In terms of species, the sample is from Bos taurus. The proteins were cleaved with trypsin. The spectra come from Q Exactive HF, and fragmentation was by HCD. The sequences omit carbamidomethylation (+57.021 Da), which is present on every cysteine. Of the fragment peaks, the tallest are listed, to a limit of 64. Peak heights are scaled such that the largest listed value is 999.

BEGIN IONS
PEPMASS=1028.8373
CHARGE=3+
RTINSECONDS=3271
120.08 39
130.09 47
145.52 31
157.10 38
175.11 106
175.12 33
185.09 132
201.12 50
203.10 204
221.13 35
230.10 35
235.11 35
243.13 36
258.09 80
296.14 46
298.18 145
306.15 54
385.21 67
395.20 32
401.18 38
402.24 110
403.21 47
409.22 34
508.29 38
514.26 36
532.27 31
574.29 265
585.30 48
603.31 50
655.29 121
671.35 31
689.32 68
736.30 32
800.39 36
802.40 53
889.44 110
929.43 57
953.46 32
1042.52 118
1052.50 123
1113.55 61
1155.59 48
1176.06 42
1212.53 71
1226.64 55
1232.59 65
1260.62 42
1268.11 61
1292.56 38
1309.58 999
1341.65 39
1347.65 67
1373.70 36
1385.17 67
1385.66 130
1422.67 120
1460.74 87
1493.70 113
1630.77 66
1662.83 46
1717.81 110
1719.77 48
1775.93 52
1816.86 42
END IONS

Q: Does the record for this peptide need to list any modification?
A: No, nothing to report.

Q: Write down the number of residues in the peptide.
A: 27 residues in total.

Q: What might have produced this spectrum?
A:
#1 TTISFALEEYLVSHAIPCYSLDGDNIR [near certain, 99%]

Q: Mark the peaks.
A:
| m/z | ion |
|---|---|
| 1309.58 | y11 |
| 574.29 | y5 |
| 203.10 | b2 |
| 298.18 | b3-18 |
| 185.09 | b2-18 |
| 1385.66 | y24^2+ isotope |
| 1052.50 | y9 |
| 655.29 | y11^2+ |
| 1422.67 | y12 |
| 1493.70 | y13 |
| 1717.81 | y15 |
| 402.24 | y3 |
| 889.44 | y8 |
| 175.11 | a2 |
| 258.09 | int PC |
| 1212.53 | y10 |
| 689.32 | y6 |
| 1385.17 | y24^2+ |
| 385.21 | b4-18 |
| 1630.77 | y14 |
| 1232.59 | y21^2+ |
| 1268.11 | y22^2+ |
| 306.15 | int SFA |
| 802.40 | y7 |
| 1775.93 | b16 |
| 603.31 | b6-18 |
| 201.12 | int IS |
| 403.21 | b4 |
| 1662.83 | b15 |
| 296.14 | int SHA |
| 1176.06 | y20^2+ |
| 1816.86 | y16 |
| 1341.65 | y23^2+ |
| 120.08 | imm F |
| 1292.56 | y11-17 |
| 243.13 | int LE |
| 230.10 | int PC-28 |
| 235.11 | int SF |
| 409.22 | int SHAI |
| 395.20 | int VSHA |
| 736.30 | int PCYSLD |
| 532.27 | b5-18 |

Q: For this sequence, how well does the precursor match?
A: theoretical_mz=1028.8376; error=-0.3 ppm.

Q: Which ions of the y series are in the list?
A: y3, y5, y6, y7, y8, y9, y10, y11, y12, y13, y14, y15, y16, y20, y21, y22, y23 and y24.

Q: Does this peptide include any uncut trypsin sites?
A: Count: 0.